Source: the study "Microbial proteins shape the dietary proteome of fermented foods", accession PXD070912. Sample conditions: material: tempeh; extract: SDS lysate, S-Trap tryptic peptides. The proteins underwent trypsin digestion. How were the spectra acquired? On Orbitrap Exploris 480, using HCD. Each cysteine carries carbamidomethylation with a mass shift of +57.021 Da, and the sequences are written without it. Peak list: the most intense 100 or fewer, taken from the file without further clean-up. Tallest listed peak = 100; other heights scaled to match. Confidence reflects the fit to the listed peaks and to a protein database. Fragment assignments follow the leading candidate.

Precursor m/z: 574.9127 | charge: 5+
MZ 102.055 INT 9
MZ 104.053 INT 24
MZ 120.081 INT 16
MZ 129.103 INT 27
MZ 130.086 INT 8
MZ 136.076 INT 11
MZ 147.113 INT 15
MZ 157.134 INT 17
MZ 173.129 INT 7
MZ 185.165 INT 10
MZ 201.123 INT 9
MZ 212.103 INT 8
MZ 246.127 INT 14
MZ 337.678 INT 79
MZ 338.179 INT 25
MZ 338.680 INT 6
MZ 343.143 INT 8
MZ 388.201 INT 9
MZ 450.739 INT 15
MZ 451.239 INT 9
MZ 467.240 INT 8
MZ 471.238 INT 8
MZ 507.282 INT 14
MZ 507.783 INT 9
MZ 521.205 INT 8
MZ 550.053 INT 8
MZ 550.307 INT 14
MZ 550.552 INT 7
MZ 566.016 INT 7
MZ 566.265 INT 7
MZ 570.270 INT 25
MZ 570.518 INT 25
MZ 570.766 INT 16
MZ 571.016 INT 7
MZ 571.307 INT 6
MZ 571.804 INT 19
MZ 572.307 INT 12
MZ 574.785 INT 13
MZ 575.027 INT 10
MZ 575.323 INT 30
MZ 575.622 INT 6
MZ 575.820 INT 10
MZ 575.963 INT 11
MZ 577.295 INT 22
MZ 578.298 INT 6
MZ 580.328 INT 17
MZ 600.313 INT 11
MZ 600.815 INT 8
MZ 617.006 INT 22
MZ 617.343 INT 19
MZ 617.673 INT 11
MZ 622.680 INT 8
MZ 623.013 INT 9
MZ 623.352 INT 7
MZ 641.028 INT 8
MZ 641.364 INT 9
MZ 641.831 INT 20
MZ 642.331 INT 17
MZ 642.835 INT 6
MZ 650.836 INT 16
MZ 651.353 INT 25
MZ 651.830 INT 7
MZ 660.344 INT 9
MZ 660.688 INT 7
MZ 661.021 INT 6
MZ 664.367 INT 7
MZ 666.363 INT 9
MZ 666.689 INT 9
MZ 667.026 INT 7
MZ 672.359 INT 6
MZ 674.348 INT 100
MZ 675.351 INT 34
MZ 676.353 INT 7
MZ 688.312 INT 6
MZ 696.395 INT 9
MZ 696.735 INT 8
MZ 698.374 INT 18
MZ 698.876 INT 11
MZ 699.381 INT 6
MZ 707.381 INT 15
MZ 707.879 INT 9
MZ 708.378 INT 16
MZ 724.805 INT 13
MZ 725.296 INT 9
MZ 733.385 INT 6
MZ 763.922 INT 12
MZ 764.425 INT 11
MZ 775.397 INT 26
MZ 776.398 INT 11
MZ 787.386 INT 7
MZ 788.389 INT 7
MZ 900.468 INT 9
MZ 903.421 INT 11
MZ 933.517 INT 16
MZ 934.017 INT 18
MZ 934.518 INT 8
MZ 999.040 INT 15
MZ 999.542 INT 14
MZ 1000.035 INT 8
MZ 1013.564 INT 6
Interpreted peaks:
147.113	y1 +K
577.295	y6
674.348	y7 +P
337.678	y7++
775.397	y8 +T
388.201	y8++
688.312	b6
787.386	b7 +V
900.468	b8 +L
450.739	b8++
1013.564	b9 +L
507.282	b9++
571.804	b10++ +E
600.313	b11++ +G
650.836	b12++ +T
707.381	b13++ +L
763.922	b14++ +L
933.517	b17++ +KPN
622.680	b17+++
999.040	b18++ +M
666.363	b18+++
129.103	y1-H2O
130.086	y1-NH3
201.123	y2-NH3
641.831	b12-H2O++
698.374	b13-H2O++
157.134	a2
571.307	p-H2O^5
212.103	internal-PN
343.143	internal-PNM
471.238	internal-KPNM
102.055	E immonium
104.053	M immonium
338.179	y7++ isotope
338.680	y7++ 2nd isotope
451.239	b8++ isotope
507.783	b9++ isotope
572.307	b10++ isotope
578.298	y6 isotope
600.815	b11++ isotope
623.013	b17+++ isotope
623.352	b17+++ 2nd isotope
642.331	b12-H2O++ isotope
642.835	b12-H2O++ 2nd isotope
675.351	y7 isotope
676.353	y7 2nd isotope
698.876	b13-H2O++ isotope
699.381	b13-H2O++ 2nd isotope
707.879	b13++ isotope
764.425	b14++ isotope
776.398	y8 isotope
788.389	b7 isotope
934.017	b17++ isotope
934.518	b17++ 2nd isotope
999.542	b18++ isotope
1000.035	b18++ 2nd isotope
Possible identities:
1) ALNDHHVLLEGTLLKPNMVTPGSQSAK	0.99
Calculated mass: 2869.5120 Da
Precursor mass error: +5.3 ppm
Share of listed intensity explained: 62%
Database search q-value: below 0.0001
Neutral mass: 2869.527 Da